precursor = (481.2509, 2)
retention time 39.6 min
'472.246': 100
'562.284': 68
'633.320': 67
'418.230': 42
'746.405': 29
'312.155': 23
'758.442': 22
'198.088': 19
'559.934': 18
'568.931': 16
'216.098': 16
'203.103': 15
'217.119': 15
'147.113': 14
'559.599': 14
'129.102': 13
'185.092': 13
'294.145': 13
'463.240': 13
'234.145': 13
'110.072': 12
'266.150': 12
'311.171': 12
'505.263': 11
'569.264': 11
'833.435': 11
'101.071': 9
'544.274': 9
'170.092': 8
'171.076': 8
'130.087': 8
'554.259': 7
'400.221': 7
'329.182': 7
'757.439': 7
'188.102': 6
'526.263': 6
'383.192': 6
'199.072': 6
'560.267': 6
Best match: QSLAGSPSSK
Certainty: 99%
Alternatives: nothing close
Modifications: none; Molecular formula: C39H68N12O16; Calculated mass: 960.4876 Da; Intensity explained: 74%; Observed mass: 960.487 Da
Annotation: y1 147.113, y2 234.145, y4 418.230, y5 505.263, y6 562.284, y7 633.320, y8 746.405, y9 833.435, b2 216.098, b3 329.182, b4 400.221, b6 544.274, y1-H2O 129.102, y1-NH3 130.087, y2-NH3 217.119, b2-H2O 198.088, b2-NH3 199.072, b3-H2O 311.171, b3-NH3 312.155, b4-NH3 383.192, b6-H2O 526.263, a1 101.071, a2 188.102, parent-H2O^2 472.246, int(SP) 185.092

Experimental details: The origin of the sample is Homo sapiens. Conditions of this sample: method: Q Exactive, LC-MS/MS. Fragmentation used: HCD.